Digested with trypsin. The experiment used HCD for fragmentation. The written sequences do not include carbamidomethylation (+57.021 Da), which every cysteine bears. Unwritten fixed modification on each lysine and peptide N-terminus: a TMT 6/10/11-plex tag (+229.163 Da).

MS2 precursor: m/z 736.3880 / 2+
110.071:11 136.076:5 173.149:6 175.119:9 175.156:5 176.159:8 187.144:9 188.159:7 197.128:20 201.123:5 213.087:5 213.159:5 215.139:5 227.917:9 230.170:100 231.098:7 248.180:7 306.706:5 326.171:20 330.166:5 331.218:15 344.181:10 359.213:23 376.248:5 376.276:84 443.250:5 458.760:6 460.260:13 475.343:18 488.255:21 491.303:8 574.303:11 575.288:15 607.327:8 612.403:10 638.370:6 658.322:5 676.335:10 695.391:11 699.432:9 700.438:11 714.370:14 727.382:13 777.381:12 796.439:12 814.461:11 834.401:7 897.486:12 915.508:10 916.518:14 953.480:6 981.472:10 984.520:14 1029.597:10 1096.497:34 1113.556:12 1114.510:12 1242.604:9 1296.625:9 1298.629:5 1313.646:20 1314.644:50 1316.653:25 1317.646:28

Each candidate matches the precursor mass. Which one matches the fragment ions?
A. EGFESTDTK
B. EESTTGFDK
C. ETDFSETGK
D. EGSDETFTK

Final answer: B, EESTTGFDK. Matched b and y ions per candidate: 4 for A, 16 for B, 7 for C and 4 for D.

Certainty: 99%
Ions assigned: 376.276 = y1; 491.303 = y2; 638.370 = y3; 695.391 = y4; 796.439 = y5; 897.486 = y6; 984.520 = y7; 1113.556 = y8; 359.213 = b1; 488.255 = b2; 575.288 = b3; 676.335 = b4; 777.381 = b5; 834.401 = b6; 981.472 = b7; 1096.497 = b8; 658.322 = b4-H2O; 331.218 = a1; 460.260 = a2; 953.480 = a7; 727.382 = precursor-H2O++; 230.170 = cleaved tag